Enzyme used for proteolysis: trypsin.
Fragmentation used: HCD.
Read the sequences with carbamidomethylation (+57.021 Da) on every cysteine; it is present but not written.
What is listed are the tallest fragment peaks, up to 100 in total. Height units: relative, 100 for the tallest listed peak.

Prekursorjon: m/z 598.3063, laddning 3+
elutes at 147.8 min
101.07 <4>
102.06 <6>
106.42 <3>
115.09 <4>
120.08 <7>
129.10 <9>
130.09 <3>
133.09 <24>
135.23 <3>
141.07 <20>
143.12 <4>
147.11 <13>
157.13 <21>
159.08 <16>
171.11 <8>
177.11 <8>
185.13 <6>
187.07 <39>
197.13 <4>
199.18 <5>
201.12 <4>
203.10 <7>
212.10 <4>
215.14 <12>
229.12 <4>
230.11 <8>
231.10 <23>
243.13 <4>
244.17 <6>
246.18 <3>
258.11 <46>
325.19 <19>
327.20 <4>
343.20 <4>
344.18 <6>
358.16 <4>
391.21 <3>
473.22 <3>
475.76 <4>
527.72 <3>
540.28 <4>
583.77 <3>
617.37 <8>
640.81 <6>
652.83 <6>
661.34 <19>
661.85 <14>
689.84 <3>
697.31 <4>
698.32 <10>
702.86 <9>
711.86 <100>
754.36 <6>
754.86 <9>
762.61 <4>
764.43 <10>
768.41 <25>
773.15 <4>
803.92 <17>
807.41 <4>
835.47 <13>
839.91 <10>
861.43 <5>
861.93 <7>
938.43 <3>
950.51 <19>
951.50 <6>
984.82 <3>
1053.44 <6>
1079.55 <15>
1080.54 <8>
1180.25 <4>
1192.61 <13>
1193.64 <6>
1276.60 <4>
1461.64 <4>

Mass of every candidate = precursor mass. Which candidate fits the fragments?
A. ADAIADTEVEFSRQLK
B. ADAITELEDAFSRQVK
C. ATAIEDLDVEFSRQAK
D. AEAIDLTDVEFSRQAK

B.

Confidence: firm
Marked peaks: y(12)^2 at 711.86, b(3) at 258.11, b(2) at 187.07, y(13)^2 at 768.41, int. TE at 231.10, int. AI-CO at 157.13, y(11)^2 at 661.34, y(8) at 950.51, y(14)^2 at 803.92, a(2) at 159.08, y(9) at 1079.55, y(7) at 835.47, y(1) at 147.11, int. IT at 215.14, y(6) at 764.43, y(12)-H2O^2 at 702.86, y(1)-H2O at 129.10, a(3) at 230.11, y(5) at 617.37, int. TE-CO at 203.10, y(15)^2+i at 861.93, Imm-F at 120.08, y(11)-NH3^2 at 652.83, int. ITE at 344.18, int. AI at 185.13, Imm-E at 102.06, y(15)^2 at 861.43, y(8)^2 at 475.76, int. LED at 358.16, Imm-Q at 101.07, int. IT-H2O at 197.13, int. EL at 243.13, y(9)^2 at 540.28, y(1)-NH3 at 130.09, int. TELE at 473.22, int. FSR at 391.21, y(2) at 246.18